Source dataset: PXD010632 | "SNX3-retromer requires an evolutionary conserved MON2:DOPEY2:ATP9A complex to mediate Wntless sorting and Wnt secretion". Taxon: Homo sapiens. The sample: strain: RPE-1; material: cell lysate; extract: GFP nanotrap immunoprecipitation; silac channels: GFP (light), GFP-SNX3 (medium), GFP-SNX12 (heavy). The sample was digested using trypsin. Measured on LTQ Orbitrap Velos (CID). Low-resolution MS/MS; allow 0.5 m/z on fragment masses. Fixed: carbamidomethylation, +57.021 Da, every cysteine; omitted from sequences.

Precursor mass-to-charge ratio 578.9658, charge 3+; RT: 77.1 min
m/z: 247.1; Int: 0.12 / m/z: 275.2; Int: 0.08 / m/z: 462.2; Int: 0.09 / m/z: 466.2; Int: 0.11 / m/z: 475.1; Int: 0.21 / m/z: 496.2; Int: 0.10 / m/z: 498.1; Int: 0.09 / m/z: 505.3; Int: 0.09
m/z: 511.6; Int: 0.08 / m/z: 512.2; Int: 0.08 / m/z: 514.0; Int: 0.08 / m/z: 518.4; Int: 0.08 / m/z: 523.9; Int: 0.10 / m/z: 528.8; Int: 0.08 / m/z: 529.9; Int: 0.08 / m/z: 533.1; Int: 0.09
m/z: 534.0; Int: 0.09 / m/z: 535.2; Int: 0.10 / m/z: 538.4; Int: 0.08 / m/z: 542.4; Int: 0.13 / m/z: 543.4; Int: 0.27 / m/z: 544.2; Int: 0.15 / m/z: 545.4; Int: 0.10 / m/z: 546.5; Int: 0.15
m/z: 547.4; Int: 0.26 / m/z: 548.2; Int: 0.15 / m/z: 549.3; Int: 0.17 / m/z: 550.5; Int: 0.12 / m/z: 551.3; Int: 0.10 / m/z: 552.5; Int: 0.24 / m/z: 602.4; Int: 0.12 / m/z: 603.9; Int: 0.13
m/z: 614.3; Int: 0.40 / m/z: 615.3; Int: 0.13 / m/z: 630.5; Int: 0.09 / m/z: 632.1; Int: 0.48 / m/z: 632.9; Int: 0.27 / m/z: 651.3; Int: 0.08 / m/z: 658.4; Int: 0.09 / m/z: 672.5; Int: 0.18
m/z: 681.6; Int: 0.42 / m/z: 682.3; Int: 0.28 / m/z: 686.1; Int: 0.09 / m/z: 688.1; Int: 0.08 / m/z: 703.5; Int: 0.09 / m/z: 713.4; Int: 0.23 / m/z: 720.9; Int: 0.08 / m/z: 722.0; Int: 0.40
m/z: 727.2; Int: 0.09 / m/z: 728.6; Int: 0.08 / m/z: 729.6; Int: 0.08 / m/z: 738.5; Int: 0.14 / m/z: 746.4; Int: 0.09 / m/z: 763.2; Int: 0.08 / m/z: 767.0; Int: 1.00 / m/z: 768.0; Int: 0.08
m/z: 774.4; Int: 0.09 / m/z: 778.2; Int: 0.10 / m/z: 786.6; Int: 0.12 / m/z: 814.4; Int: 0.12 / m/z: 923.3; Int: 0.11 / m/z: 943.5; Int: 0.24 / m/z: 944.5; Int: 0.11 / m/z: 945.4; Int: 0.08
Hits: {"TTGLVGLAVCNTPHER(+10)": 0.99}
Mods: a heavy SILAC label on R16; Molecular formula: C66[13C]6H121N19[15N]4O24S; Monoisotopic mass: 1733.8758 Da; Error: -0.1 ppm; Backbone bonds with an ion: 9 of 15; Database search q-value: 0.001; Organism: Homo sapiens; Measured neutral mass: 1733.876 Da
Peak annotations: y9^2 at 547.4; y10^2 at 603.9; a7 at 614.3; y11^2 at 632.1; y12^2 at 681.6; b8 at 713.4; y13^2 at 738.5; y6-NH3 at 746.4; y6 at 763.2; y14^2 at 767.0; y7 at 923.3